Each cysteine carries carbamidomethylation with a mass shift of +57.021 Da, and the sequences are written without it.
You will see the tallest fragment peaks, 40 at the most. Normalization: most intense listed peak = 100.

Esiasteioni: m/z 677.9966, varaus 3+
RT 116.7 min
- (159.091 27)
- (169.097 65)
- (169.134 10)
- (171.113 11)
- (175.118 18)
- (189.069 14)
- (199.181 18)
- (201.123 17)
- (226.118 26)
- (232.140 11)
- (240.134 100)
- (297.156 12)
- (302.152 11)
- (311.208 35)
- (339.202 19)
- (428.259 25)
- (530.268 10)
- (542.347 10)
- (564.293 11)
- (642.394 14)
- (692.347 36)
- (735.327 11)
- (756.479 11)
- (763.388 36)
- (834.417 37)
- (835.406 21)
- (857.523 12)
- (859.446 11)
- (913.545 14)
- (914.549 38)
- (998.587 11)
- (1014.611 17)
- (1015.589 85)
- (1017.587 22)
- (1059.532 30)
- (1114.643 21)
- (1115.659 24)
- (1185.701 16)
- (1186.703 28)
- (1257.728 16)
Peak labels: y(1) +R = 175.12, y(2) +G = 232.14, y(5) +NFA = 564.29, y(7) +GA = 692.35, y(8) +A = 763.39, y(9) +A = 834.42, y(11) +PQ = 1059.53, y(11) 2+ = 530.27, b(2) +GM = 189.07, b(3) +I = 302.15, internal PQA = 297.16, imm W = 159.09
Match: GMIWAADIDPQAAGANFAGR, very likely
PTMs: none
Chemical formula: C89H134N26O27S
Monoisotopic mass: 2030.9632 Da
Mass error: +2.3 ppm
Intensity explained: 26%
Bonds covered: 9 of 19
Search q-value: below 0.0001
Source protein: Adenosylmethionine-8-amino-7-oxononanoate aminotransferase (bioA, Q1LS76)
Position in protein: 412-431
Precursor neutral mass: 2030.968 Da
Residues the ladder does not order: G1-M2, W4-D9, P10-Q11, G14-A15, N16-A18

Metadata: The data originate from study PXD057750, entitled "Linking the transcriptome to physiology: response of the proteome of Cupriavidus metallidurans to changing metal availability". The sample was prepared from Cupriavidus metallidurans CH34. Sample details: medium: Tris-buffered mineral salt medium with sodium gluconate. Protease used: trypsin. These are HCD spectra acquired on Orbitrap Exploris 480.